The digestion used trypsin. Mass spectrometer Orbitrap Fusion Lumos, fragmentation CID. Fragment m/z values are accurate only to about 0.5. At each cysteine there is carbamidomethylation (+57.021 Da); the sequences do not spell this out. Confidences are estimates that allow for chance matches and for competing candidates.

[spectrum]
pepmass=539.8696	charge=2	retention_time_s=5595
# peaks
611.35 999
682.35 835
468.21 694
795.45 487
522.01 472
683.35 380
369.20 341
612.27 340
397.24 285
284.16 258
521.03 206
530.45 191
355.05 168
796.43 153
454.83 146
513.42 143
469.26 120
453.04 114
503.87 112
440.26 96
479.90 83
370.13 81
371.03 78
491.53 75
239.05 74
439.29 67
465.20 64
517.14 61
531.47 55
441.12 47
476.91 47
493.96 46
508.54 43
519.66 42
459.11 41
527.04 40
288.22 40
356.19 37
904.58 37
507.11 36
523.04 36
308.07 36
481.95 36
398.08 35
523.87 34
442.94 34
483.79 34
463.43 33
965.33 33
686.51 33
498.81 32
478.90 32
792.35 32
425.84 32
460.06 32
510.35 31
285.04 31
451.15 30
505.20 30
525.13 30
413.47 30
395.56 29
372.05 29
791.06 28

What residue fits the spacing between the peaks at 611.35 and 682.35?
Gap 71.00: alanine (A), residue mass 71.04.

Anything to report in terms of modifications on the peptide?
No, none to report.

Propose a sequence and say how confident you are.
1) LGLIAPLLIR, 0.99

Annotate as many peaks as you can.
- 288.22: y(2)
- 611.35: y(5)
- 682.35: y(6)
- 795.45: y(7)
- 454.83: y(8)++
- 284.16: b(3)
- 397.24: b(4)
- 468.21: b(5)
- 904.58: b(9)
- 369.20: a(4)
- 440.26: a(5)
- 398.08: b(4) M+1
- 469.26: b(5) M+1
- 612.27: y(5) M+1
- 683.35: y(6) M+1
- 796.43: y(7) M+1